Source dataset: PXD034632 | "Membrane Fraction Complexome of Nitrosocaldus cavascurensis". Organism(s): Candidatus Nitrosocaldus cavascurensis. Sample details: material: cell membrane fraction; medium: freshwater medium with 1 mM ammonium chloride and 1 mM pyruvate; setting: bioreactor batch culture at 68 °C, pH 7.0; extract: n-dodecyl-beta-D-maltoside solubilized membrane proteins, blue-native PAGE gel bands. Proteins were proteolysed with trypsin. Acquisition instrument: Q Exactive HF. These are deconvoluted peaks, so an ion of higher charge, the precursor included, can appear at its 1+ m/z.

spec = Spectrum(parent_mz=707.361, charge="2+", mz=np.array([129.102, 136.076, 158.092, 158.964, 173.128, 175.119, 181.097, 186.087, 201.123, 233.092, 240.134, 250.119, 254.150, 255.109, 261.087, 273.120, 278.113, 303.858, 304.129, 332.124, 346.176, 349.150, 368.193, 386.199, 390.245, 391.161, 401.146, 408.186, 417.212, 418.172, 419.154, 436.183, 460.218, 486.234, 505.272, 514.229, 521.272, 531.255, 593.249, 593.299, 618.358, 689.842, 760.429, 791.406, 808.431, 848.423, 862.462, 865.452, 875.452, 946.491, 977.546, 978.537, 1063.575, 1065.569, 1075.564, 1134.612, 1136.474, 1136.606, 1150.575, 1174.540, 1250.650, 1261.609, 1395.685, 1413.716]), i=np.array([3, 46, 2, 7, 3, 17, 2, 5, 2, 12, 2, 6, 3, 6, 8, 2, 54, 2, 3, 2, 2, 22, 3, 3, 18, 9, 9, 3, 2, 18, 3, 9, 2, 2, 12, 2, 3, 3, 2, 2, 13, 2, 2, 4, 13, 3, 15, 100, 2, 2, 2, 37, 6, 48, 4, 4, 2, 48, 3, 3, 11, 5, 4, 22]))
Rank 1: YNASIGW[Trp->Kynurenin]IDSKR [90%]
Mods: oxidation to kynurenine on W7
Share of listed intensity explained: 81%
Residues the ladder does not order: S10-K11
Peaks accounted for:
- 175.119: y1
- 390.245: y3
- 505.272: y4
- 618.358: y5
- 808.431: y6
- 865.452: y7
- 978.537: y8
- 1065.569: y9
- 1136.606: y10
- 1250.650: y11
- 278.113: b2
- 349.150: b3
- 436.183: b4
- 158.092: y1-NH3
- 791.406: y6-NH3
- 848.423: y7-NH3
- 261.087: b2-NH3
- 332.124: b3-NH3
- 418.172: b4-H2O
- 419.154: b4-NH3
- 531.255: b5-H2O
- 250.119: a2
- 408.186: a4
- 1413.716: precursor
- 173.128: SI-CO internal
- 186.087: NA internal
- 201.123: SI internal
- 255.109: NAS-H2O internal
- 273.120: NAS internal
- 136.076: imm(Y)